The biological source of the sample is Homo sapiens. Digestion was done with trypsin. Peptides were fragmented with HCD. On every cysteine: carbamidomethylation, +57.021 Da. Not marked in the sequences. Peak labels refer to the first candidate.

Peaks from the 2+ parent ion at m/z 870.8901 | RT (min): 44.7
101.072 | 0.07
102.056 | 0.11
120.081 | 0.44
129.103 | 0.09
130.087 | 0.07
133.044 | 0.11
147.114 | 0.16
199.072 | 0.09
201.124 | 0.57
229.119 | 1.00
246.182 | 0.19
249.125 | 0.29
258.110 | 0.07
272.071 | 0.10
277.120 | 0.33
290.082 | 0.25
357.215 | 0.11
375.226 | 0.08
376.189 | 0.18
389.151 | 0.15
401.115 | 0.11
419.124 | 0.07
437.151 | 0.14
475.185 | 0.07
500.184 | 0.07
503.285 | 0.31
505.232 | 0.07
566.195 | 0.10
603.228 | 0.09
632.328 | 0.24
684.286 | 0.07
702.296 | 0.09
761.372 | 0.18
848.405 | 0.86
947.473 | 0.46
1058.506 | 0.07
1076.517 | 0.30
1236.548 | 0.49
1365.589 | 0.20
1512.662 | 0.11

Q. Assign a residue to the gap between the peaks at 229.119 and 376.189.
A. The observed gap, 147.070, agrees with the residue mass of phenylalanine (F), 147.068.

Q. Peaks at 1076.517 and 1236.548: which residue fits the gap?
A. The residue mass of cysteine (C) with carbamidomethylation is 160.031, which matches the gap of 160.031.

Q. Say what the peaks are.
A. y1 (147.114), y2 (246.182), y3 (375.226), y5 (503.285), y6 (632.328), y7 (761.372), y8 (848.405), y9 (947.473), y10 (1076.517), y11 (1236.548), y12 (1365.589), y13 (1512.662), b2 (229.119), b3 (376.189), b4 (505.232), y1-H2O (129.103), y1-NH3 (130.087), y3-H2O (357.215), y10-H2O (1058.506), a2 (201.124), internal EF-CO (249.125), internal EGA (258.110), internal EC-H2O (272.071), internal EF (277.120), internal EC (290.082), internal CEV (389.151), internal ECE-H2O (401.115), internal ECE (419.124), internal FEC (437.151), internal EFEC (566.195), E immonium (102.056), F immonium (120.081), C(cam) immonium (133.044)

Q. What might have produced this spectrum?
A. VEFECEVSEEGAQ(deam)VK
How sure: 99%

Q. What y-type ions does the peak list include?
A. y1, y2, y3, y5, y6, y7, y8, y9, y10, y11, y12 and y13.

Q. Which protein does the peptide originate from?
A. Myosin-binding protein C, cardiac-type (MYBPC3, Q14896), residues 471 to 485.

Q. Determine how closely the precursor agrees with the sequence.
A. With a calculated m/z of 870.8853, the error comes to +5.5 ppm.